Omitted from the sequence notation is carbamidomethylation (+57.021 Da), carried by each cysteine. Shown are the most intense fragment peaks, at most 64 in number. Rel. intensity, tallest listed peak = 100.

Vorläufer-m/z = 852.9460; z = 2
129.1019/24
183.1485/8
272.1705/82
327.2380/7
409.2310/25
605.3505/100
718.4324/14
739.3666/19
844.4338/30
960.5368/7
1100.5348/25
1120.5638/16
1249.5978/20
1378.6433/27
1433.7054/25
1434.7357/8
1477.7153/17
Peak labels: {"272.1705": "y2", "409.2310": "y3", "605.3505": "y5", "718.4324": "y6", "960.5368": "y8", "1120.5638": "y9", "1249.5978": "y10", "1378.6433": "y11", "1477.7153": "y12", "739.3666": "y12^2", "327.2380": "b3", "1100.5348": "b9", "1433.7054": "b12", "844.4338": "prec-NH3^2"}
Likeliest peptide: KVVEECNQLPVHPR [uncertain, 50%]; alternatively KVVEECNQIPVHPR [uncertain, 50%]
Mass alone cannot separate the I and L versions.
Neutral mass: 1703.877 Da

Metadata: The biological material was derived from Pseudomonas putida KT2440. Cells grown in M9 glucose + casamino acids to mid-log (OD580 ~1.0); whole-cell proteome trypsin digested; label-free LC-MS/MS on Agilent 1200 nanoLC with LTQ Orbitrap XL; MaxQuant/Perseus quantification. Proteolysis: trypsin. Spectra were acquired on LTQ Orbitrap XL.